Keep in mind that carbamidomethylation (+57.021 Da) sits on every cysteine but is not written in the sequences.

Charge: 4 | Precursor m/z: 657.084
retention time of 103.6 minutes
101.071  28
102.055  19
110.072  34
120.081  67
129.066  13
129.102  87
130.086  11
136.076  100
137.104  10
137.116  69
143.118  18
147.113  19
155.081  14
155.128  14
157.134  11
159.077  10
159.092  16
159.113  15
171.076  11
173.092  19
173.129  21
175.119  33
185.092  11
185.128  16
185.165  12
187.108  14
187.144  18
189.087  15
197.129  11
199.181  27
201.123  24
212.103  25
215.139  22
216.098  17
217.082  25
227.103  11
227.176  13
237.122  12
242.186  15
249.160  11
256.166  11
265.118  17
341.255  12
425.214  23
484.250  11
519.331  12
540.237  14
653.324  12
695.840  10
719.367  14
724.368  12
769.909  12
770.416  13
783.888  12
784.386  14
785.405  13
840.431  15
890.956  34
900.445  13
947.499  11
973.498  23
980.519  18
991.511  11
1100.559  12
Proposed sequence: VSQTDNSITLEWRN[Deamidated]GKAAIDSYR
Reliability: confident, 99%
Other contenders: none
Monoisotopic mass: 2624.2831 Da | Share of listed intensity explained: 32% | Cleavages seen: 12 of 22 | Source protein: Tenascin (TNC, P24821) | Position in protein: 902-924 | Precursor neutral mass: 2624.307 Da | Residues the ladder does not order: V1-S2, Q3-S7, W12-N14, G15-A17, S21-Y22
Explained peaks: {"136.076": "Y immonium", "890.956": "y15++", "175.119": "y1", "101.071": "Q immonium", "425.214": "y3", "102.055": "E immonium", "980.519": "y9", "159.092": "W immonium", "840.431": "y14++", "159.113": "a2", "719.367": "y12++", "540.237": "y4", "784.386": "y13++ iso1", "187.108": "b2", "724.368": "y6", "783.888": "y13++", "653.324": "y5", "256.166": "internal-AAI", "947.499": "y16++"}

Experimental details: The sample analysed here came from Homo sapiens. Conditions of this sample: material: breast tumour tissue (FFPE) spiked with super-SILAC mix. The peptides result from digestion with trypsin. How were the ions fragmented? By HCD.